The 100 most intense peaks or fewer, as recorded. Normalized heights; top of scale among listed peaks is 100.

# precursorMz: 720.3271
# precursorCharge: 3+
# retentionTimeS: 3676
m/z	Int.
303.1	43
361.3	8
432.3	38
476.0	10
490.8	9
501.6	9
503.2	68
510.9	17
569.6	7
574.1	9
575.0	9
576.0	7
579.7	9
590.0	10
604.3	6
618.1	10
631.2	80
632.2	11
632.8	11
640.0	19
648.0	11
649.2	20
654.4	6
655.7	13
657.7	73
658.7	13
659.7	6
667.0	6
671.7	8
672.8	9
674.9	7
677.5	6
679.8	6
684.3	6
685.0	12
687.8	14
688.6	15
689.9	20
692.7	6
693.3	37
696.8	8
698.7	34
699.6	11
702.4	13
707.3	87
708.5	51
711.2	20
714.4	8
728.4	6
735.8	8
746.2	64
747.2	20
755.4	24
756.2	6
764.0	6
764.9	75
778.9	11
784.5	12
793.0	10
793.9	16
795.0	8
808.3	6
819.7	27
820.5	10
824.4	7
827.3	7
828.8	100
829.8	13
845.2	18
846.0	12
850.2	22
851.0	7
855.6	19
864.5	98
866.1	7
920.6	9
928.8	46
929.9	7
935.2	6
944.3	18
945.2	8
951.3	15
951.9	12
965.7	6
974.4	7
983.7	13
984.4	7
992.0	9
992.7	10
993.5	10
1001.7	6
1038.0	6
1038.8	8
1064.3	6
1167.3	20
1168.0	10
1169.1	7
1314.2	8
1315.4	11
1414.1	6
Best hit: [+229.1629]-MAGTMETSEM[+15.9949]VN[+0.9840]GAAEQR
Conf.: almost certain
Monoisotopic mass: 2157.9543 Da
Intensity explained: 54%
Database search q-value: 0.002
Fragment matches: 303.1 -> y2, 361.3 -> b1 or b5++, 432.3 -> y3 or b2, 503.2 -> y4, 574.1 -> y5, 631.2 -> y6, 632.2 -> y6 iso1, 655.7 -> y12++, 657.7 -> b10++, 707.3 -> b11++, 714.4 -> precursor-H2O+++, 728.4 -> y7-H2O, 746.2 -> y7, 747.2 -> y7 iso1, 764.9 -> b12++, 819.7 -> b14-H2O++, 828.8 -> b14++, 845.2 -> y8, 846.0 -> y8 iso1, 850.2 -> b6, 864.5 -> y16++ or b15++, 928.8 -> b16++, 951.3 -> b7, 974.4 -> y9-H2O, 1167.3 -> b9

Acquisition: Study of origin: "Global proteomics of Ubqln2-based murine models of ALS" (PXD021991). The study covers Homo sapiens and Mus musculus. The sample: material: hippocampus; tmt channels: Ubqln2 knockout and wild type littermates mixed; method: TMT10-plex SPS-MS3, Orbitrap Fusion; fraction: 7. The digestion used trypsin. Acquired with CID fragmentation. Fragment m/z values are accurate only to about 0.5.